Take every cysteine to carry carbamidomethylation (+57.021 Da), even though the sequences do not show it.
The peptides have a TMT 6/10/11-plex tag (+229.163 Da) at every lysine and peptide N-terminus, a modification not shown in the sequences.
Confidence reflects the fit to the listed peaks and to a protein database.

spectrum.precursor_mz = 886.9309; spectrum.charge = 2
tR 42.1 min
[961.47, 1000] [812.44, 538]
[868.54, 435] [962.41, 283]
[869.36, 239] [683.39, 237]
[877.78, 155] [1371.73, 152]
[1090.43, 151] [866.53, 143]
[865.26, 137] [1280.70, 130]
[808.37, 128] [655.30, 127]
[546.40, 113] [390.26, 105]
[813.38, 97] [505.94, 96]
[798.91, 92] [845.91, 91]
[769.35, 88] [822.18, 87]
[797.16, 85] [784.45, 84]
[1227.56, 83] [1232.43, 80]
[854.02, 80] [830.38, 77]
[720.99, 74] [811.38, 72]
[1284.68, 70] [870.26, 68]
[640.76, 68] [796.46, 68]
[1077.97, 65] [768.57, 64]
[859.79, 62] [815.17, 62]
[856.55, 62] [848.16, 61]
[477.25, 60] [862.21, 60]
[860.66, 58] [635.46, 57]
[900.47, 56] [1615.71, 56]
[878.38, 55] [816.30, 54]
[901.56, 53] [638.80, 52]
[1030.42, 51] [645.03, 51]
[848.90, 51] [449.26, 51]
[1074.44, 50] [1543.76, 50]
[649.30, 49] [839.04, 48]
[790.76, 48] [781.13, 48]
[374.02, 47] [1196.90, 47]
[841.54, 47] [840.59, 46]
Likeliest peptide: TASGHEPGGSAVCASR
Posterior probability: 0.90
Mass error: -0.1 ppm | Precursor neutral mass: 1771.847 Da | Order not shown by the fragments: T1-A2, P7-V12, C13-R16
Fragment annotation:
  961.47 y10
  1090.43 y11 +E
  1227.56 y12 +H
  1284.68 y13 +G
  1371.73 y14 +S
  546.40 b4
  683.39 b5 +H
  812.44 b6 +E
  1280.70 b12
  655.30 a5
  784.45 a6
  877.78 p-H2O++
  813.38 b6 iso1
  962.41 y10 iso1

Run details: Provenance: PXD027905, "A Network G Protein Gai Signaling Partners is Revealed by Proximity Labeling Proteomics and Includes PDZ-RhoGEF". Taxon: Homo sapiens. Digestion enzyme: trypsin. Instrument: Orbitrap Fusion; fragmentation: CID. Fragment masses are of low resolution, good to about 0.5 m/z.